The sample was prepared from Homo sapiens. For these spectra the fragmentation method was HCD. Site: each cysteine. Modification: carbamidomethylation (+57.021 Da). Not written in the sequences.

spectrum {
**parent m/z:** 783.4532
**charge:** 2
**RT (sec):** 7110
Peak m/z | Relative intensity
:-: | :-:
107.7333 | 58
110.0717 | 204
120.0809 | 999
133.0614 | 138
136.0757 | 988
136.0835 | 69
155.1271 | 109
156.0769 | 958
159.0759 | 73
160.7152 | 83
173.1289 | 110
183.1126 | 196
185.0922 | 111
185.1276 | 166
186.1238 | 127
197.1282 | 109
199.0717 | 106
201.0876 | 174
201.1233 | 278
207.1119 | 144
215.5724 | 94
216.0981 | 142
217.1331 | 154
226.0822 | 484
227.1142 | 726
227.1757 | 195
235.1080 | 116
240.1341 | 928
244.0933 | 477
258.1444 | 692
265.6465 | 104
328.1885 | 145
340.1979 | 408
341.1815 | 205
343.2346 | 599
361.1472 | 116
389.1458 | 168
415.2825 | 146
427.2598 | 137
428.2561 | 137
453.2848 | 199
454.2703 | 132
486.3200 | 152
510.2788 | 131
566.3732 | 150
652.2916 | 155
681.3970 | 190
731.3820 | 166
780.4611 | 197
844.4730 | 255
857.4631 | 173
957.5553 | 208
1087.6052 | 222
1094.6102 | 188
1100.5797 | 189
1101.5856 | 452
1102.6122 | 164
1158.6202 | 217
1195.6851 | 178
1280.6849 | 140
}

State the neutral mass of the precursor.
1564.892 Da, found by subtracting 1.00728 from the m/z and multiplying the difference by 2.

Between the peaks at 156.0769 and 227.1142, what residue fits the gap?
The difference is 71.0373, which corresponds to alanine (A), residue mass 71.0371.

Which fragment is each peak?
156.0769  y1
227.1142  y2
340.1979  y3
453.2848  y4
566.3732  y5
681.3970  y6
780.4611  y7
1094.6102  y10
1195.6851  y11
201.1233  b2
258.1444  b3
183.1126  b2-H2O
240.1341  b3-H2O
454.2703  b5-H2O
173.1289  a2
328.1885  int(VDI)
110.0717  imm. H

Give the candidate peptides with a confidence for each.
LSGLTTNVVDIILAH (very strong)

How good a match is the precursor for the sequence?
Calc. m/z 783.4485, error +6.0 ppm.

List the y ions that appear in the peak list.
y1, y2, y3, y4, y5, y6, y7, y10 and y11.

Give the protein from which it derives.
Protein NDRG3 (NDRG3, Q9UGV2), residues 178 to 192.

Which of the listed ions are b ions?
b2 and b3.